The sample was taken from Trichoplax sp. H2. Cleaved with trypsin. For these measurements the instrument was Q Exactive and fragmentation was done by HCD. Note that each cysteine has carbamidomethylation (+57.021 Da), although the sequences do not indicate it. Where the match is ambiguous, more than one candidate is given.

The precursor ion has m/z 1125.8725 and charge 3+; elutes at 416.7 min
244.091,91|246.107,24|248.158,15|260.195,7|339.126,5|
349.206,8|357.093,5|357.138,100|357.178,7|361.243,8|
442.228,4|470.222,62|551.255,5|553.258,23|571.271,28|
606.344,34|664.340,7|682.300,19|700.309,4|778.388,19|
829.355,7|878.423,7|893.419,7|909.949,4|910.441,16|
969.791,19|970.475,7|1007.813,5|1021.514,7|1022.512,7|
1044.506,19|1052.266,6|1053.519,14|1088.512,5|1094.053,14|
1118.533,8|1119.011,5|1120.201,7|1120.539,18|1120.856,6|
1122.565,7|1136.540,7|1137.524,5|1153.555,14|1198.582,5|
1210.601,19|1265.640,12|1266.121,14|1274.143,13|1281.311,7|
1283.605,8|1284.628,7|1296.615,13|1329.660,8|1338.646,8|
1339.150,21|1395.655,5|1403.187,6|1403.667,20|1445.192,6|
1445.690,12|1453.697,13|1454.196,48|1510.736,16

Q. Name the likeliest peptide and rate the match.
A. {"[+42.0106]-ADQLTEEQIAEFKEAFSLFDKDGDGSITTK": "almost certain, 99%"}

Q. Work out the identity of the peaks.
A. 248.16 -> y(2) +TK, 349.21 -> y(3) +T, 606.34 -> y(6) +GSI, 778.39 -> y(8) +GD, 893.42 -> y(9) +D, 1021.51 -> y(10) +K, 1136.54 -> y(11) +D, 1283.61 -> y(12) +F, 1053.52 -> y(19)^2+, 1153.56 -> y(21)^2+ +AE, 1274.14 -> y(23)^2+ +QI, 1338.65 -> y(24)^2+ +E, 1403.19 -> y(25)^2+ +E, 1453.70 -> y(26)^2+ +T, 357.14 -> b(3) +[+42.0106]-ADQ, 470.22 -> b(4) +L, 571.27 -> b(5) +T, 700.31 -> b(6) +E, 829.36 -> b(7) +E, 1120.54 -> b(19)^2+, 1118.53 -> y(11)-18, 1044.51 -> y(19)-18^2+, 1329.66 -> y(24)-18^2+, 1445.19 -> y(26)-17^2+, 339.13 -> b(3)-18, 553.26 -> b(5)-18, 682.30 -> b(6)-18, 442.23 -> a(4), 1120.20 -> parent-17^3+, 244.09 -> int(DQ), 357.18 -> int(DQL), 1022.51 -> y(10) isotope, 1339.15 -> y(24)^2+ isotope, 1445.69 -> y(26)-17^2+ isotope

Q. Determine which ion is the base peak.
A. m/z 357.138 is due to b(3), that is, the first 3 residues (ADQ), charge 1+.

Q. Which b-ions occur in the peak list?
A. b3, b4, b5, b6, b7 and b19.

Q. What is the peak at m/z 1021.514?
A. At m/z 1021.514 the ion is y(10), which denotes the last 10 residues (KDGDGSITTK), charge 1+.

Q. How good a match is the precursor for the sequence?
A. Error in ppm: -2.5 (calculated m/z 1125.8753).